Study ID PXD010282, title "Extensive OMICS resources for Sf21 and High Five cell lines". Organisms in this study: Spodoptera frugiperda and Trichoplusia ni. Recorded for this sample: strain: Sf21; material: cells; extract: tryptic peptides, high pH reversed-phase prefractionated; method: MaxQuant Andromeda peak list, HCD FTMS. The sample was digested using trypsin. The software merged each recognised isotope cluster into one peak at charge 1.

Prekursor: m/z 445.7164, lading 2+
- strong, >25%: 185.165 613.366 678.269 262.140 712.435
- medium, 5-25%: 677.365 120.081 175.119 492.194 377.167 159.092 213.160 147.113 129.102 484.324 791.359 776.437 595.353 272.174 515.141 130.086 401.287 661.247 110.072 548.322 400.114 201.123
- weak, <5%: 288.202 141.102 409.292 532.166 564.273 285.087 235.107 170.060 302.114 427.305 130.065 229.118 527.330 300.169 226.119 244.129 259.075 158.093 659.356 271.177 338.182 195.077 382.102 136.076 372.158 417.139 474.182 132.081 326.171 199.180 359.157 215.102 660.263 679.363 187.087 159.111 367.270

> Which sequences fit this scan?
VLWDDDK - secure, 99%

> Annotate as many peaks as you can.
129.102 -> y1-H2O, 130.086 -> y1-NH3, 147.113 -> y1, 159.092 -> imm(W), 185.165 -> a2, 213.160 -> b2, 244.129 -> y2-H2O, 262.140 -> y2, 272.174 -> internal LW-CO, 300.169 -> internal LW, 302.114 -> internal WD, 359.157 -> y3-H2O, 377.167 -> y3, 417.139 -> internal WDD, 474.182 -> y4-H2O, 492.194 -> y4, 532.166 -> internal WDDD, 660.263 -> y5-H2O, 661.247 -> y5-NH3, 678.269 -> y5, 791.359 -> y6

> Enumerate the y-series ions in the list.
y1, y2, y3, y4, y5 and y6.